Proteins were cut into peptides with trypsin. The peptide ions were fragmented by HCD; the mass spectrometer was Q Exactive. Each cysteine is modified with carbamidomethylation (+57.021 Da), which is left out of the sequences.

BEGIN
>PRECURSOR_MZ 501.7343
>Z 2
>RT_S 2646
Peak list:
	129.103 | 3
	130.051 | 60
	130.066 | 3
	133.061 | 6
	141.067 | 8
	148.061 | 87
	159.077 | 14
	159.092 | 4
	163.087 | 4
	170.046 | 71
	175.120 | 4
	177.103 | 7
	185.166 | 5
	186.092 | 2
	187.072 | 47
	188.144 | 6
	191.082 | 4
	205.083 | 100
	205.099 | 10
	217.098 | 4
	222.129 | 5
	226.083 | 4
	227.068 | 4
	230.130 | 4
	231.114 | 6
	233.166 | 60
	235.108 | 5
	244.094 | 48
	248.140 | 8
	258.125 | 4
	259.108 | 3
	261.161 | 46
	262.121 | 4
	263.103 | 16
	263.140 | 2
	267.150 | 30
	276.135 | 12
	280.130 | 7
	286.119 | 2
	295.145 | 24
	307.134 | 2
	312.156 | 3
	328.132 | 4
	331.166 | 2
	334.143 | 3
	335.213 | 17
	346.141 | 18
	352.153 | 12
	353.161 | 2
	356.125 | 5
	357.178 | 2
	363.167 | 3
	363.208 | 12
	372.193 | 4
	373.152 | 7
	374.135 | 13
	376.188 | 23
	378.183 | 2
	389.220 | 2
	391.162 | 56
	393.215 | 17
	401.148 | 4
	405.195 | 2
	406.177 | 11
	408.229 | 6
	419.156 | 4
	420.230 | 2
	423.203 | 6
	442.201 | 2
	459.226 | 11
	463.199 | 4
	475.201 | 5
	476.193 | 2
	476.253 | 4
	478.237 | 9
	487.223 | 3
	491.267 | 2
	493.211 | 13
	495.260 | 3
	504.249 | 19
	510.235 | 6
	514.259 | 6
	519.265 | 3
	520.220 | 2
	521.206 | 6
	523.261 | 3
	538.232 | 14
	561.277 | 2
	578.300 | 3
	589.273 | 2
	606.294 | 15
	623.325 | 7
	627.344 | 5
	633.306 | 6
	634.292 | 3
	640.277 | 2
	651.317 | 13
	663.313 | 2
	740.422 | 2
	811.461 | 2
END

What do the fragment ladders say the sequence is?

The neutral mass is 1001.454 Da for the 2+ precursor at m/z 501.7343.

y series, C-terminal end first, starting from the mass of water plus a proton (19.018):
y1 148.061: +129.043 = E
y2 205.083: +57.022 = G
y3 352.153: +147.070 = F
From the last y ion to the whole peptide (MH+): 650.31 = a gap of unknown composition

b ions: N-terminus first, starting mass one proton (1.007):
b2 261.161: +260.154 = a gap that fits F + L/I (order open)
b3 376.188: +115.027 = D
b4 504.249: +128.061 = Q
b5 651.317: +147.068 = F
Last b -> MH+ - H2O (whole peptide): 333.13 = a gap that fits F + W, or M(+15.99) + W (order open)

That gives <260.154>DQFFGE; these steps do not settle the rest.

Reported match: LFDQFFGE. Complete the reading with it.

The gap of 260.154 is LF, calculated 260.152.
The peptide's calculated mass is 1001.449 Da.

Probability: 0.99
Fragment ions:
130.05,y1-18
148.06,y1
177.10,int(FG-28)
187.07,y2-18
205.08,y2
205.10,int(FG)
233.17,a2
235.11,int(FD-28)
244.09,int(DQ)
248.14,int(QF-28)
261.16,b2
263.10,int(FD)
267.15,int(FF-28)
276.14,int(QF)
295.15,int(FF)
334.14,y3-18
352.15,y3
376.19,b3
391.16,int(FDQ)
423.20,int(QFF)
476.25,a4
487.22,b4-17
504.25,b4
538.23,int(FDQF)
623.33,a5
633.31,b5-18
634.29,b5-17
651.32,b5